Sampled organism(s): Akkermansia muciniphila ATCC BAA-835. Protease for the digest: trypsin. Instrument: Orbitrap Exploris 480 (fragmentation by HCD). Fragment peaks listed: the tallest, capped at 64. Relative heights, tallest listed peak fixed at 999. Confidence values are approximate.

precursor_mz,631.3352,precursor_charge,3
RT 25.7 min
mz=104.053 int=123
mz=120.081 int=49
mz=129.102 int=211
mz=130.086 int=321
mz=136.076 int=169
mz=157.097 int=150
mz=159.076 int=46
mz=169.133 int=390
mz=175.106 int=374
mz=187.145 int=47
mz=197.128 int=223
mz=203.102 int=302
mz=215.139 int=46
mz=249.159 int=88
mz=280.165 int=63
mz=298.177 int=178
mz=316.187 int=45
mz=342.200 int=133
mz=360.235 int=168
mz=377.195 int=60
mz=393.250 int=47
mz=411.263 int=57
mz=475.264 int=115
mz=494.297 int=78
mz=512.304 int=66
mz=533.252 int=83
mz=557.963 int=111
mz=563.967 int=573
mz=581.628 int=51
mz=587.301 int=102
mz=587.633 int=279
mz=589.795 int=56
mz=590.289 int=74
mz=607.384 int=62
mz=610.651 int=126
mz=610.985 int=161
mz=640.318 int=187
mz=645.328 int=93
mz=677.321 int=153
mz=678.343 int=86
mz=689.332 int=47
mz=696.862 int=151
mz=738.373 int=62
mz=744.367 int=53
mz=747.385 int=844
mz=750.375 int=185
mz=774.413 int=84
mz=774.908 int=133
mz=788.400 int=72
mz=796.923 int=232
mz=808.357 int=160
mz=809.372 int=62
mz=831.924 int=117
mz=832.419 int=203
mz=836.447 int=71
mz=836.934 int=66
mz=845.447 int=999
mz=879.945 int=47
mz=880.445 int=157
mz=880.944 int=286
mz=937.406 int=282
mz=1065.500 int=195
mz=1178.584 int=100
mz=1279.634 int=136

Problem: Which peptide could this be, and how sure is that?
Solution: TTPVTITLKEMSDDGKR
How sure: 0.99

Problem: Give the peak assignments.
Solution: 360.235 [y3 +GKR], 475.264 [y4 +D], 590.289 [y5 +D], 677.321 [y6 +S], 808.357 [y7 +M], 937.406 [y8 +E], 1065.500 [y9 +K], 533.252 [y9 2+], 1178.584 [y10 +L], 589.795 [y10 2+], 1279.634 [y11 +T], 640.318 [y11 2+], 696.862 [y12 2+ +I], 747.385 [y13 2+ +T], 796.923 [y14 2+ +V], 845.447 [y15 2+ +P], 563.967 [y15 3+], 203.102 [b2 +TT], 738.373 [y13-H2O 2+], 788.400 [y14-NH3 2+], 836.447 [y15-H2O 2+], 836.934 [y15-NH3 2+], 175.106 [a2], 169.133 [int PV-CO], 187.145 [int TI-CO], 197.128 [int PV], 215.139 [int TI], 280.165 [int TPV-H2O], 298.177 [int TPV], 316.187 [int TIT], 411.263 [int PVTI], 512.304 [int PVTIT], 104.053 [M immonium]